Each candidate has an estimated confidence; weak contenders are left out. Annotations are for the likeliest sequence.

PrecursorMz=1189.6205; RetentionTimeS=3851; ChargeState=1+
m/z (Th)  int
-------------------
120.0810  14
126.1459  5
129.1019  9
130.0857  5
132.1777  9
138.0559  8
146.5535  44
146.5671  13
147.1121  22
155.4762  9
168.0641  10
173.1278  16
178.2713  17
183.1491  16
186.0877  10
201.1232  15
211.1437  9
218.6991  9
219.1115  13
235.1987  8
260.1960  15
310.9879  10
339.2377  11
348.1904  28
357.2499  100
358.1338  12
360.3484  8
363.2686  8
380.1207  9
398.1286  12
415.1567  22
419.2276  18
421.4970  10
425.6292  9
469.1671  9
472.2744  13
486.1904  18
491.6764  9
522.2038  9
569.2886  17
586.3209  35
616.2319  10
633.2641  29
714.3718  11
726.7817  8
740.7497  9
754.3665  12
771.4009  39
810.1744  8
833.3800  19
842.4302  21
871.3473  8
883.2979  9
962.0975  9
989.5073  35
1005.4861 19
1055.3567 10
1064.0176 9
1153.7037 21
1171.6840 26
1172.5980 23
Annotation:
147.11,y1
260.20,y2
357.25,y3
472.27,y4
586.32,y5
714.37,y6
771.40,y7
842.43,y8
989.51,y9
201.12,b2
348.19,b3
419.23,b4
833.38,b8
129.10,y1-H2O
339.24,y3-H2O
569.29,y5-NH3
754.37,y7-NH3
173.13,a2
1172.60,parent-NH3
183.15,internal PL-CO
186.09,internal GQ
211.14,internal PL
219.11,internal FA
358.13,internal QND
415.16,internal GQND
120.08,Imm-F
Candidate: SIFAGQNDPLK (confidence 0.99)
Modified residues: none
Calculated mass: 1188.6139 Da
Error: -0.6 ppm
Explained intensity: 57%
Protein match: Microtubule-associated protein 4 (MAP4, P27816)
Location: 163-173

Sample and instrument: Species sampled: Homo sapiens. Recorded for this sample: clinical group: acute myeloid leukemia; extract: HLA-bound peptides (immunoprecipitation). Enzyme: none (no digestion step). Fragmentation technique: HCD.